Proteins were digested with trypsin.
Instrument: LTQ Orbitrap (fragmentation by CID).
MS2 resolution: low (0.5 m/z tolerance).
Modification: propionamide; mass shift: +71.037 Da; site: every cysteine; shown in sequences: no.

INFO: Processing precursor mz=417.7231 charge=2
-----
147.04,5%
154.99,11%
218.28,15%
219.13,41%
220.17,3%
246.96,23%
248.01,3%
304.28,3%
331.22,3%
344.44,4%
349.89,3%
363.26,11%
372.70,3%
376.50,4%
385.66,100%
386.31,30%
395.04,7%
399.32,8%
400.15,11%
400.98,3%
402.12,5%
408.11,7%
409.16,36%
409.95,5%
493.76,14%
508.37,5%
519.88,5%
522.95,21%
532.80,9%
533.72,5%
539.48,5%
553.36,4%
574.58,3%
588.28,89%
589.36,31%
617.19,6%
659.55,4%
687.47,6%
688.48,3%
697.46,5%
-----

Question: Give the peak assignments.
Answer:
147.04: y1+
218.28: y2+
331.22: y3+
402.12: y4+
588.28: y6+
687.47: y7+
246.96: b2+
304.28: b3+
617.19: b6+
219.13: a2+
409.16: parent-H2O++
589.36: y6+ M+1

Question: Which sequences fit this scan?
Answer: M(+15.99)VGEAIAK - confident

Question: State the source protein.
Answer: Large ribosomal subunit protein uL18 (rplR, A0A4P9C8C1), residues 78 to 85.

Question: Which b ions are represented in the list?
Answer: b2, b3 and b6.

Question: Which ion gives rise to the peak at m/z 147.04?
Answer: The ion observed at m/z 147.04 is y1+. It represents the last residue (K), charge 1+.

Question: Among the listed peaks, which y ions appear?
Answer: y1, y2, y3, y4, y6 and y7.